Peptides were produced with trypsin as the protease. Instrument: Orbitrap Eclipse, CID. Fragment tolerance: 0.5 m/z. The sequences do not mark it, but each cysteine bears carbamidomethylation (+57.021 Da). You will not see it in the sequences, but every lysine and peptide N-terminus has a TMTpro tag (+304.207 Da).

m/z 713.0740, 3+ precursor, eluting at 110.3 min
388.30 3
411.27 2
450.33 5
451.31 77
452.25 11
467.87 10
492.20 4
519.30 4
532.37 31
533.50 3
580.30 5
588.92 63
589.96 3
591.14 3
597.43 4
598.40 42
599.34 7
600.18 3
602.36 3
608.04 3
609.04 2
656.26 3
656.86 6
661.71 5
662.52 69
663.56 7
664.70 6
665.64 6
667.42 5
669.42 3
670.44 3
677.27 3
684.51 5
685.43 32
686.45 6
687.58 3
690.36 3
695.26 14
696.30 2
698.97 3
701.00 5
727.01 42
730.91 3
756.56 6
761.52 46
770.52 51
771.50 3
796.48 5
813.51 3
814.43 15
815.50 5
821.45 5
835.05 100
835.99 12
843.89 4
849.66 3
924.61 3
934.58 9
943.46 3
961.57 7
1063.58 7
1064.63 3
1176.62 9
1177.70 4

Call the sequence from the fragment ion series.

The precursor appears at m/z 713.0740 with charge 3+; its neutral mass is 2136.200 Da.

We read the y series from the C-terminus, starting from water plus a proton (19.018):
y1 451.31: +432.29 = K(+304.21)
y2 598.40: +147.09 = F
y3 685.43: +87.03 = S
y4 814.43: +129.00 = E
y5 961.57: +147.14 = F
Delta (MH+ - last y): 1175.64 = a stretch that the mass alone does not identify

b series, N-terminal residue first, counted from a proton (1.007):
b? 821.45: +820.44 = a stretch that the mass alone does not identify
b? 934.58: +113.13 = L/I
b? 1063.58: +129.00 = E
b? 1176.62: +113.04 = L/I

That gives <820.44>LELFESFK; these steps do not settle the rest. Leu and Ile weigh the same, so both are written L.

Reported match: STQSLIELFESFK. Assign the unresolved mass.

[+304.2071]-STQSL accounts for the 820.44 gap (calc. 820.462).
The whole peptide comes to 2136.196 Da, against 2136.200 measured.

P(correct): 99%
Ions assigned:
  451.31 y1
  452.25 y1 isotope
  467.87 b6++
  532.37 b7++
  588.92 b8++
  598.40 y2
  599.34 y2 isotope
  602.36 y7++
  662.52 b9++
  667.42 y3-H2O
  685.43 y3
  686.45 y3 isotope
  690.36 b4-H2O
  727.01 b10++
  761.52 b11-H2O++
  770.52 b11++
  796.48 y4-H2O
  814.43 y4
  815.50 y4 isotope
  821.45 b5
  835.05 b12-H2O++
  934.58 b6
  961.57 y5
  1063.58 b7
  1064.63 b7 isotope
  1176.62 b8
  1177.70 b8 isotope